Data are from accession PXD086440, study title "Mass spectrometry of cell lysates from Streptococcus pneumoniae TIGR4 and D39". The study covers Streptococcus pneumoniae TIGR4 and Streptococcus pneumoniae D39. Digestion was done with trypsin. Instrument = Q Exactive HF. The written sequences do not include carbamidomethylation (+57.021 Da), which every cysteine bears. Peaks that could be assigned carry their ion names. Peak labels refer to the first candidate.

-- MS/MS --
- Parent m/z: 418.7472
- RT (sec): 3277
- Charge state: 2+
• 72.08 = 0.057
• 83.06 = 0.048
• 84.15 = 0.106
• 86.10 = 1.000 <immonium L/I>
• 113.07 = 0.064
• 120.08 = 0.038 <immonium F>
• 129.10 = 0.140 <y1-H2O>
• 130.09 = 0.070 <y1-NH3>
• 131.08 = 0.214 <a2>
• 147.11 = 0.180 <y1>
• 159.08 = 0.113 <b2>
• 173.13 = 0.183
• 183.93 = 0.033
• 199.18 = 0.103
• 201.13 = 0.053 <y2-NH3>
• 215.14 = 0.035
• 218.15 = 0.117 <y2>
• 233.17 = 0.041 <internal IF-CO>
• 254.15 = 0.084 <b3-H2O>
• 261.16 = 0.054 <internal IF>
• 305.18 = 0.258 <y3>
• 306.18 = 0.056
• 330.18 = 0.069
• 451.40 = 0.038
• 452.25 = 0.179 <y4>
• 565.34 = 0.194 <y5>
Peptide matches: {"ASIIFSAK": "99%"}
Explained intensity: 78%
Bonds covered: 6 of 7
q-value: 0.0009
Organism: Streptococcus pneumoniae
Stretches of unproven order: A1-S2